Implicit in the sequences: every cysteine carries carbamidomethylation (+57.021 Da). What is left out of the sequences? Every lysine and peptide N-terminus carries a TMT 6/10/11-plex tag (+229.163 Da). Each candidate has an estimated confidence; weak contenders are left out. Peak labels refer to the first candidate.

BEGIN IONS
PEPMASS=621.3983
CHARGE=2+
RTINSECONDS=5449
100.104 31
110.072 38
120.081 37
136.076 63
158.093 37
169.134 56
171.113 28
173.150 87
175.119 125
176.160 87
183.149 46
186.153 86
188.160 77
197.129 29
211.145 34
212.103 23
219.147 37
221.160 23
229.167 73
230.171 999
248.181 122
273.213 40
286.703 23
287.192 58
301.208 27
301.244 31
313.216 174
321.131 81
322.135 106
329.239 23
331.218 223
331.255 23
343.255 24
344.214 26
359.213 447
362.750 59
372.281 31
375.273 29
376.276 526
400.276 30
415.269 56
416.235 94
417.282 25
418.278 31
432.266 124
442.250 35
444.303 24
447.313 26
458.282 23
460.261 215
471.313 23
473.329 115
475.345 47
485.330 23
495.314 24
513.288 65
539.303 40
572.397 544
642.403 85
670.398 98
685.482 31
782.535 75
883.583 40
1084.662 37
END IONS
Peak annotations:
376.276: y(1)
475.345: y(2)
572.397: y(3)
685.482: y(4)
782.535: y(5)
883.583: y(6)
359.213: b(1)
460.261: b(2)
670.398: b(4)
442.250: b(2)-H2O
539.303: b(3)-H2O
331.218: a(1)
432.266: a(2)
642.403: a(4)
169.134: internal PV-CO
183.149: internal PL-CO
197.129: internal PV
211.145: internal PL
230.171: intact tag
Matches:
- ETPLPVK (high)
PTMs: only the fixed ones
Monoisotopic mass: 1240.7797 Da
Mass error: +1.9 ppm
Matched intensity: 61%
Bond coverage: 6 of 6
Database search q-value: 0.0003
Order not shown by the fragments: none

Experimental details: Sample organism: Emiliania huxleyi. Proteins were subjected to digestion with trypsin. Measured on Q Exactive HF (HCD).